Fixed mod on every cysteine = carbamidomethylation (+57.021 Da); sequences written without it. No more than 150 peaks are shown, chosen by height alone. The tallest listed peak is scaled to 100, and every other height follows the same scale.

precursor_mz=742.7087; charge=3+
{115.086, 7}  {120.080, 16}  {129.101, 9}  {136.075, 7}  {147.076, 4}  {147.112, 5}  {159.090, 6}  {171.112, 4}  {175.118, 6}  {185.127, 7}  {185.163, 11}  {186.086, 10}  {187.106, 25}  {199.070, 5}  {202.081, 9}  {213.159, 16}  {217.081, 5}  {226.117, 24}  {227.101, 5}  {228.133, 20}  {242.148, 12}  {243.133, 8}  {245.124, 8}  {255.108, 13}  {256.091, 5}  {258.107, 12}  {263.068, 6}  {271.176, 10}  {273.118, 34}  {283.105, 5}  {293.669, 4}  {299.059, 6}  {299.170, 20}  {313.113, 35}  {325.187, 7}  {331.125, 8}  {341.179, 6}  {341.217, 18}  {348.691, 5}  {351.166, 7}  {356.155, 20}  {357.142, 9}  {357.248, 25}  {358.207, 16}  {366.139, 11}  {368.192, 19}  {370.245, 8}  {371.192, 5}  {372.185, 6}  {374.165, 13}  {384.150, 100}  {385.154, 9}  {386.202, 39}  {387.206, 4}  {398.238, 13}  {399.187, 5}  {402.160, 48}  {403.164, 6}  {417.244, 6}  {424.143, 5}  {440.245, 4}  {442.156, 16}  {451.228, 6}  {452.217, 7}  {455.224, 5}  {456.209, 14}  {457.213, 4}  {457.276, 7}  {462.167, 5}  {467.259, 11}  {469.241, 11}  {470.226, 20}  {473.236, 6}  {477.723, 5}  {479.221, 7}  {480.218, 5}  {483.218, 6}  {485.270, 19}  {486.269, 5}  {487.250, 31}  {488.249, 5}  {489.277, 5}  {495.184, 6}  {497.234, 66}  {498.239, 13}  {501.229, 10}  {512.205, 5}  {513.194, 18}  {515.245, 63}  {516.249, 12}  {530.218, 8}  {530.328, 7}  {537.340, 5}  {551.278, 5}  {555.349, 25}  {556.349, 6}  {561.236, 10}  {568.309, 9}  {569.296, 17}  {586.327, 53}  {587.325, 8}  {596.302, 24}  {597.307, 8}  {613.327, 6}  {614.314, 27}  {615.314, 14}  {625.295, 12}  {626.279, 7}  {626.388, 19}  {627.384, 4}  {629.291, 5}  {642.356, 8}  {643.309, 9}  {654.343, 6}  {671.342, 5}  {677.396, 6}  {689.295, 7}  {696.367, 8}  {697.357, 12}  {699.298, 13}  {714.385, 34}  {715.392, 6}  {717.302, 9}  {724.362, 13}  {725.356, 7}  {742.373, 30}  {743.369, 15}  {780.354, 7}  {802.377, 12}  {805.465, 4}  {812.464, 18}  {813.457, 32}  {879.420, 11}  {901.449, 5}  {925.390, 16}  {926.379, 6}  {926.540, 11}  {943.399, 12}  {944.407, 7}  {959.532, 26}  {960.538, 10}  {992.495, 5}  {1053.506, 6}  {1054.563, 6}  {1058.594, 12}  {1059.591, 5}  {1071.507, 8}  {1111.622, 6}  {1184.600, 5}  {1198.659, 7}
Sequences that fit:
- EDSQKEPEPQVFWAPTPLK (90%)
PTMs: none | Formula: C102H152N24O32 | Calculated mass: 2225.1004 Da | Intensity explained: 15% | Cleavages seen: 9 of 18 | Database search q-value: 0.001 | Residues the ladder does not order: E1-E6, P7-E8, P9-Q10, P15-T16, P17-L18
What each peak is:
120.080,imm F
129.101,y1-H2O
147.112,y1
159.090,imm W
217.081,a2
357.248,y3
442.156,b4-H2O
537.340,y5-H2O
555.349,y5
556.349,y5 M+1
626.388,y6
642.356,y11^2+
699.298,b6-H2O
717.302,b6
812.464,y7
925.390,b8-H2O
926.379,b8-NH3
943.399,b8
944.407,b8 M+1
959.532,y8
960.538,y8 M+1
1058.594,y9
1059.591,y9 M+1

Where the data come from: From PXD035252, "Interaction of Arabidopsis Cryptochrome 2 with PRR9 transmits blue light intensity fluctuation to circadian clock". Biological source: Arabidopsis thaliana. Recorded for this sample: genotype: PRR9:PRR9-GFP transgenic; material: seedlings; treatment: blue light 40 µmol m-2 s-1; time: 5 h blue light from ZT0 (ZT5); medium: MS medium with 3% sucrose; extract: GFP-Trap immunoprecipitation of PRR9-GFP, on-bead trypsin digest. The peptides come from proteins digested with trypsin. Data were collected with HCD fragmentation on Orbitrap Fusion Lumos.